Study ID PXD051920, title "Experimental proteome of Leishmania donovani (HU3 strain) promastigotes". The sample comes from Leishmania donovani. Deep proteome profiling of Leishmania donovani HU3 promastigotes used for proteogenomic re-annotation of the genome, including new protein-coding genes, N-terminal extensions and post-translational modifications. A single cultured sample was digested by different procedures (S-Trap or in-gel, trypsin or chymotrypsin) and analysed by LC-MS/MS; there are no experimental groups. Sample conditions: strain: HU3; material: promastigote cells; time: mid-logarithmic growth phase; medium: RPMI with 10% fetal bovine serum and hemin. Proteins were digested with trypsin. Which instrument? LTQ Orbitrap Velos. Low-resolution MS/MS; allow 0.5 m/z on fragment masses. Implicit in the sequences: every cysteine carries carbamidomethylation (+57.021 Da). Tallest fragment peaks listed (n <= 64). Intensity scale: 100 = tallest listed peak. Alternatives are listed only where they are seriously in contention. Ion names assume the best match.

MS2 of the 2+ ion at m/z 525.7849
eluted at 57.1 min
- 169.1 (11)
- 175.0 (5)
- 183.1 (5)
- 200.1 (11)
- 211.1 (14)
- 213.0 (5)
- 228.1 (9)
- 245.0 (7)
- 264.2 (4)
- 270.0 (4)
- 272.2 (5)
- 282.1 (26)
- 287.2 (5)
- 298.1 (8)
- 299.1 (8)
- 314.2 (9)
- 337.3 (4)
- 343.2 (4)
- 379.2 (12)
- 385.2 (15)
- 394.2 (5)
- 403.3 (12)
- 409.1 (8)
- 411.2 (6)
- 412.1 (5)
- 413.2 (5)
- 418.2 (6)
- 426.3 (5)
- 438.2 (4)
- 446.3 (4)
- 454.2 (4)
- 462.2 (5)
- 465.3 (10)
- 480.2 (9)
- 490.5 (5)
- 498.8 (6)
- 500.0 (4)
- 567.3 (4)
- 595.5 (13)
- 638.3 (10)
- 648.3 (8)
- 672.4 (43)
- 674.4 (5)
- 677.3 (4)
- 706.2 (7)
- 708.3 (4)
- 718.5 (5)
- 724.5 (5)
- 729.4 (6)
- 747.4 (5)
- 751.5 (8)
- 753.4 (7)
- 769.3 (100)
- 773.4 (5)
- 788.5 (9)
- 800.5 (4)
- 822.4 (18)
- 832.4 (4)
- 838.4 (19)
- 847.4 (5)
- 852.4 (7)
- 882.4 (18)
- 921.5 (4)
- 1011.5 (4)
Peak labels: 175.0 is y1 +R | 403.3 is y3 +VE | 672.4 is y6 +PGD | 769.3 is y7 +P | 882.4 is y8 +L | 169.1 is b2 +AP | 282.1 is b3 +L | 379.2 is b4 +P | 648.3 is b7 +PGD | 747.4 is b8 +V | 264.2 is b3-H2O | 729.4 is b8-H2O | 385.2 is y3-H2O or y7 2+
Interpretation: APLPPGDVER, 0.99
Formula: C46H75N13O15
Calculated mass: 1049.5506 Da
Share of listed intensity explained: 44%
Bonds covered: 6 of 9
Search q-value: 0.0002
Measured neutral mass: 1049.555 Da
Residues the ladder does not order: A1-P2, P5-D7